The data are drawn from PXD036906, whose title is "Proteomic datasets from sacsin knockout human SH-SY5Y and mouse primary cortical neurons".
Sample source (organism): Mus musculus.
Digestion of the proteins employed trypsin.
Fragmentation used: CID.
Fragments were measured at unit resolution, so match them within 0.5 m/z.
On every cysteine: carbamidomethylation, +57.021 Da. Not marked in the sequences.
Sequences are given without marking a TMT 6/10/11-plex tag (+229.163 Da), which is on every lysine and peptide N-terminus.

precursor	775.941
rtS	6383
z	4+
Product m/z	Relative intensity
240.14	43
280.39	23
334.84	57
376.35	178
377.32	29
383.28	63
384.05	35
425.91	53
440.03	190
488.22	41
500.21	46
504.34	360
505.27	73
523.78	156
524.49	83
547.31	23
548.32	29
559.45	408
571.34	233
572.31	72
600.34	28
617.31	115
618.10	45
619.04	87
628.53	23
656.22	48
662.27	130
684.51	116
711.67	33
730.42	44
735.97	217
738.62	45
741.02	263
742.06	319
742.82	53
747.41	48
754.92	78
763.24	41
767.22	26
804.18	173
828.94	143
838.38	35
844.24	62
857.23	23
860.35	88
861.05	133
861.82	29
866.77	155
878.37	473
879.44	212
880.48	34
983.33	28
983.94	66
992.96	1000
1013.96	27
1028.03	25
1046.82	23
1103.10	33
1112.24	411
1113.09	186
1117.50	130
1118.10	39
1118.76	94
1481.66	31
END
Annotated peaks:
y1 376.35
y2 504.34
y3 617.31
y14^2+ 838.38
y17^2+ 992.96
y18^2+ 1028.03
y20^2+ 1112.24
b3 500.21
b4 571.34
b7 878.37
b7^2+ 440.03
b9^2+ 523.78
b10 1117.50
b10^2+ 559.45
y3-NH3 600.34
y20-H2O^2+ 1103.10
b6-H2O 747.41
b7-H2O 860.35
b14-H2O^2+ 754.92
y1 iso1 377.32
y2 iso1 505.27
b4 iso1 572.31
b7 iso1 879.44
Proposed sequence: AAQAPPLPAAPPNTDAVASTQTALLQK
Estimated probability: 90%
Matched intensity: 58%
Backbone bonds with an ion: 9 of 26
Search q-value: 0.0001
Precursor neutral mass: 3099.735 Da